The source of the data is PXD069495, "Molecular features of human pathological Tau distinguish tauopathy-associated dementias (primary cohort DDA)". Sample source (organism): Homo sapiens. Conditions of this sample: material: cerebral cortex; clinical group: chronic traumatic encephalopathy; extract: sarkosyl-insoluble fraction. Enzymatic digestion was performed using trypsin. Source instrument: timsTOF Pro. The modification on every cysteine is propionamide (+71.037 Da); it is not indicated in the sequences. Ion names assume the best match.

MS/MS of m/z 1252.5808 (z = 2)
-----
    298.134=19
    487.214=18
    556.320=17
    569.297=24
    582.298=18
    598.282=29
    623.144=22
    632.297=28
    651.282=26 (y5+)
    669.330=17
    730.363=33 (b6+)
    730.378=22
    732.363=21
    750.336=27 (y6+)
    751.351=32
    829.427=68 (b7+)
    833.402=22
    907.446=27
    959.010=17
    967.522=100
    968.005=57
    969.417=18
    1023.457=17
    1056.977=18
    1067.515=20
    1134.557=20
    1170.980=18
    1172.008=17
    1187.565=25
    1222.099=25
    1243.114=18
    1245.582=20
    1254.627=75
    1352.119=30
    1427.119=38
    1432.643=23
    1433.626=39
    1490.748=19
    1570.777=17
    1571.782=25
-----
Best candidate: CPVM(+15.99)LVVGDNAPAEDGVVECNSK
P(correct): 0.60
Other contenders: none
Neutral mass: 2503.147 Da